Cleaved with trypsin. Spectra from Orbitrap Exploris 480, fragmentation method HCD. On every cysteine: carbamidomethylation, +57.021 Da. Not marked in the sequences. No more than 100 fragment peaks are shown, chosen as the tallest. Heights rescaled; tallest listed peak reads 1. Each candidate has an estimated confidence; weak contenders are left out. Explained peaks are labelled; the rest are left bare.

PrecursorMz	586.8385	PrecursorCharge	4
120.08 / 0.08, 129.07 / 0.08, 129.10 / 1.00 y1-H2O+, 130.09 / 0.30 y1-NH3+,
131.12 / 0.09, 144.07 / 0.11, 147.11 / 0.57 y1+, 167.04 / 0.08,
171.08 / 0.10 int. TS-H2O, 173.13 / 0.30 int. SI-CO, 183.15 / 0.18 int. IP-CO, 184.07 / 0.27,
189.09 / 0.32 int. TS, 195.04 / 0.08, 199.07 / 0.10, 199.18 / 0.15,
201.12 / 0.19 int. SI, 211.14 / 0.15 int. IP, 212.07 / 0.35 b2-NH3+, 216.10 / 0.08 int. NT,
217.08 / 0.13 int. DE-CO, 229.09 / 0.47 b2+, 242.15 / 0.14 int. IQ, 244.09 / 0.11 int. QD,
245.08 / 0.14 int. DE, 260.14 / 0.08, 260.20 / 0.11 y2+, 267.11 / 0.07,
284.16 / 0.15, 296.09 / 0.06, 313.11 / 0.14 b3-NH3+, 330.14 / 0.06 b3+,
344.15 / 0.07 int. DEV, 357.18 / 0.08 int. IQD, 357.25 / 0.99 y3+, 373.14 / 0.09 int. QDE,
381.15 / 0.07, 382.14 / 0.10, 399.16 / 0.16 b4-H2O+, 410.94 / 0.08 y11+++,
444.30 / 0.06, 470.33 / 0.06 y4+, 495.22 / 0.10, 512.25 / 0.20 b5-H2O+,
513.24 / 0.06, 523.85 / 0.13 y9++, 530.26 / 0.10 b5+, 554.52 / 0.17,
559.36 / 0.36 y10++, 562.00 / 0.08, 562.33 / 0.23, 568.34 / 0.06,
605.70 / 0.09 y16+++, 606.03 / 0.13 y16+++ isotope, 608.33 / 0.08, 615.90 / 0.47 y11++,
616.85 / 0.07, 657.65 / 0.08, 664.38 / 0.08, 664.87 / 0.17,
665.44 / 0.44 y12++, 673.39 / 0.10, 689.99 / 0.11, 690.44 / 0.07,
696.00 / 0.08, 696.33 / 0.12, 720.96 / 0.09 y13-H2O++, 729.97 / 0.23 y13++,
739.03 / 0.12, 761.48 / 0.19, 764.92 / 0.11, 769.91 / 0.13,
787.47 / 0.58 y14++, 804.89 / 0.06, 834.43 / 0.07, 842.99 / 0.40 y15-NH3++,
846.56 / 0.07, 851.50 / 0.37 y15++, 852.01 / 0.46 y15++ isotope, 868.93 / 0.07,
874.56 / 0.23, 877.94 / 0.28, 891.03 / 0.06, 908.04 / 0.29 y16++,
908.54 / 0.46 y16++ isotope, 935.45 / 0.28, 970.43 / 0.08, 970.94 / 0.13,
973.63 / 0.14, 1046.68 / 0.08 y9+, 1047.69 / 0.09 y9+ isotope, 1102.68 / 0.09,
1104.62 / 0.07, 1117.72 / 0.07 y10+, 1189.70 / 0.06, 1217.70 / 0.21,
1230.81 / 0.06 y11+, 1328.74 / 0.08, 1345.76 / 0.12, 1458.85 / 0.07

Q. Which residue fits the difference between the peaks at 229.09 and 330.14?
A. A difference of 101.05 is observed; it matches threonine (T), residue mass 101.05.

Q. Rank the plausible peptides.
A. NNTSIIQDEVLAHRLGLIPLK 99%